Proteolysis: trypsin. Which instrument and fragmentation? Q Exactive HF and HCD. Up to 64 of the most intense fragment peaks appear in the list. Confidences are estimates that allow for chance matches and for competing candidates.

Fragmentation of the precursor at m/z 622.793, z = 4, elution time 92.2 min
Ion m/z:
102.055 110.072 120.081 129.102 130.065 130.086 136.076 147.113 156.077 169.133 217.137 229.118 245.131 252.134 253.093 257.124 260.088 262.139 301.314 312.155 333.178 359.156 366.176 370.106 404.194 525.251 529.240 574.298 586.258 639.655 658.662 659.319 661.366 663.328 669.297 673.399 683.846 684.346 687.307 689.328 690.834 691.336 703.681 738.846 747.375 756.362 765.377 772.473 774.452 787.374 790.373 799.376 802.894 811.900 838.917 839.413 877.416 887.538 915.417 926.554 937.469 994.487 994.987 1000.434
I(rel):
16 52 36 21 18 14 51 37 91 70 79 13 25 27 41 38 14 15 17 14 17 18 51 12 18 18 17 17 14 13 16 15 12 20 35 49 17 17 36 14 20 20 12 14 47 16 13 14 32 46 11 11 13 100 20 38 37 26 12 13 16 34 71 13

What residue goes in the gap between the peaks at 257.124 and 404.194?
gap=147.070; residue=phenylalanine (F); residue mass=147.068

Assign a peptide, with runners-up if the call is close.
1) DHLYGTLDPNTREWTDGLFTH (99%)

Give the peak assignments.
mz,ion
156.077,y1
110.072,imm. H
136.076,imm. Y
366.176,b3
787.374,y13++
253.093,b2
257.124,y2
120.081,imm. F
687.307,b6
669.297,b6-H2O
525.251,y13+++
404.194,y3
574.298,y5
529.240,b4
102.055,imm. E
659.319,a6
586.258,b5
738.846,y12++
689.328,y6
915.417,b8
790.373,y7

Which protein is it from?
Cytoplasmic dynein 1 heavy chain 1 (Dync1h1, Q9JHU4), residues 2260 to 2280.

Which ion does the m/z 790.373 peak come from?
The ion y7 accounts for m/z 790.373: the last 7 residues (TDGLFTH), charge 1+.

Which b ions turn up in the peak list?
b2, b3, b4, b5, b6 and b8.

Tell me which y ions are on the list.
y1, y2, y3, y5, y6, y7, y12 and y13.